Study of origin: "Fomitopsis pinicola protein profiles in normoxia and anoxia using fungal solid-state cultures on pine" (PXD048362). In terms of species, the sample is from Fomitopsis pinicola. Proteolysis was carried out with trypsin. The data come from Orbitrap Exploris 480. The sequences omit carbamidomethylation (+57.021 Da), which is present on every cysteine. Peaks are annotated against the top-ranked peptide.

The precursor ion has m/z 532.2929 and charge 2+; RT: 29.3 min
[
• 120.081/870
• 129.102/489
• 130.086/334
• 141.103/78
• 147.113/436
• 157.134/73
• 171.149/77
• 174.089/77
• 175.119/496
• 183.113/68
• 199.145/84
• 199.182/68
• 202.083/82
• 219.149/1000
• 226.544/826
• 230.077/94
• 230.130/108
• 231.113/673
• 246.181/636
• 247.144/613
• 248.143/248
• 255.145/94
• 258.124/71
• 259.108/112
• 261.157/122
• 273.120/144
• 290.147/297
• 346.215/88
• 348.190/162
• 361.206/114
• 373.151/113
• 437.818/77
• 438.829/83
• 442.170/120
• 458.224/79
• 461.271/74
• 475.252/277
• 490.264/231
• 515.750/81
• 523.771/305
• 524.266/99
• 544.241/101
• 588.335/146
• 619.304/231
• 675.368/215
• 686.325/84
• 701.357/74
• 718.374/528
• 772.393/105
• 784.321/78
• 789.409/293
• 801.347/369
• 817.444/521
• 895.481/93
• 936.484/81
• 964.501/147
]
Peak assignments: F immonium = 120.081; y1-H2O = 129.102; y1-NH3 = 130.086; y1 = 147.113; int(VV-CO) = 171.149; int(VV) = 199.145; a2 = 219.149; b2 = 247.144; y3 = 261.157; b3 = 346.215; int(VETQ) = 458.224; y5 = 490.264; precursor-NH3(2+) = 523.771; y6 = 619.304; b6 = 675.368; y7-NH3 = 701.357; y7 = 718.374; y8 = 817.444; y9 = 964.501
ID: VFVVETQGGK 99%
Mods: none
Elemental formula: C48H78N12O15
Error: +0.3 ppm
Intensity explained: 49%
Neutral mass: 1062.571 Da
Probable co-eluting peptide: QFNSLNDVK (2+, m/z 532.77): y2 = 246.181; y3 = 361.206; y4 = 475.252; y5 = 588.335; y7 = 789.409; y8 = 936.484